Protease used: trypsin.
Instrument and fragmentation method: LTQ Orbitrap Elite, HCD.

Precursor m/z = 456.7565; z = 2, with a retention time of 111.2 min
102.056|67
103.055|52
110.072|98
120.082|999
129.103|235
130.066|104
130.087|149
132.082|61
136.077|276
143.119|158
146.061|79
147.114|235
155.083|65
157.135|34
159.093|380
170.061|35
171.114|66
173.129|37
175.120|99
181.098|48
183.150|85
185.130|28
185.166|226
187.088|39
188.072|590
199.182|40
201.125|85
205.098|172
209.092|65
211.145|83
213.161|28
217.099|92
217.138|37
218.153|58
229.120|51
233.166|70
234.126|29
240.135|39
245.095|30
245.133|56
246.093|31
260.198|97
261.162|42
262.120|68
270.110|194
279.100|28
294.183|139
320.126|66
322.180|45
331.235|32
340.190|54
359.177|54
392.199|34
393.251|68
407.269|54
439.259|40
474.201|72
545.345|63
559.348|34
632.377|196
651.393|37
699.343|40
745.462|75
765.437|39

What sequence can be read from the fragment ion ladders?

Precursor at m/z 456.7565 and 2+, hence neutral mass 911.498 Da.

y series (read from the C-terminus; start 19.018, water plus a proton):
y1 147.114: +128.096 = K
y2 260.198: +113.084 = L/I
y3 407.269: +147.071 = F
y5 651.393: +244.124 = possibly F + P, or L/I + M
y6 765.437: +114.044 = N
From: last y ion; to: whole peptide (MH+); difference: 147.07 = F

The steps fix FN<244.124>FLK, where a mass stands for residues that they leave open. Any L could be I.

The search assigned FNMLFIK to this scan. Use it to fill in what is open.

244.124: ML, 244.125 by calculation
Its calculated mass is 911.494 Da, and the precursor gives 911.498.

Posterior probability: 99%
Peak annotations:
120.082  imm F
129.103  y1-H2O
130.087  y1-NH3
147.114  y1
234.126  a2
245.095  b2-NH3
260.198  y2
262.120  b2
359.177  int. NML
392.199  int. MLF
407.269  y3
651.393  y5
765.437  y6